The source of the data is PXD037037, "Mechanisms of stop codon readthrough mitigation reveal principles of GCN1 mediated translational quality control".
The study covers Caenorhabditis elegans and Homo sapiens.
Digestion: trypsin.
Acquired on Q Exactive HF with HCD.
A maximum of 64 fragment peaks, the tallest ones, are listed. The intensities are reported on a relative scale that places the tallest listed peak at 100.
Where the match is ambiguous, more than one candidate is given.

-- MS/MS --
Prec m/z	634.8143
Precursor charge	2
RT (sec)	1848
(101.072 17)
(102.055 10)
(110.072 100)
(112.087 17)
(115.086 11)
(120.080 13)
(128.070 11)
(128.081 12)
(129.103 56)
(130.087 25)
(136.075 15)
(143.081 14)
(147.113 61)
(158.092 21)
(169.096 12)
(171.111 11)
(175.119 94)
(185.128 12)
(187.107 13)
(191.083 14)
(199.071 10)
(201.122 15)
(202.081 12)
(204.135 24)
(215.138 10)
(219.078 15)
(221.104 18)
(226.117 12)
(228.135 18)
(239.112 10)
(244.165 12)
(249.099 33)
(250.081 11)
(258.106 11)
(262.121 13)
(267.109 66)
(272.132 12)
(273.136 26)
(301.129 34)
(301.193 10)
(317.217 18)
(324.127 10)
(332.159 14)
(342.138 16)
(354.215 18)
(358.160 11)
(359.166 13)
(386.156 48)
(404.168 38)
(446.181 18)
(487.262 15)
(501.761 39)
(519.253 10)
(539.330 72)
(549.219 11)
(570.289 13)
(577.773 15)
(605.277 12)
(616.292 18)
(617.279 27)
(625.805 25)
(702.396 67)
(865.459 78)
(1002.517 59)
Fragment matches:
102.055 → a1
110.072 → immonium H
112.087 → immonium R-NH3
136.075 → immonium Y
158.092 → y1-NH3
169.096 → int(PA)
175.119 → y1
239.112 → a2
249.099 → b2-H2O
267.109 → b2
273.136 → int(HY-CO)
301.129 → int(HY)
332.159 → int(YPA)
354.215 → y3-NH3
386.156 → b3-H2O
404.168 → b3
501.761 → y8++
539.330 → y5
549.219 → b4-H2O
570.289 → y9++
625.805 → p-H2O++
702.396 → y6
865.459 → y7
1002.517 → y8
Leading candidate: EHHYYPAPVR (prob. 0.99)
Modified residues: none
Precursor error: +3.3 ppm
Matched intensity: 58%
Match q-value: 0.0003
Precursor neutral mass: 1267.614 Da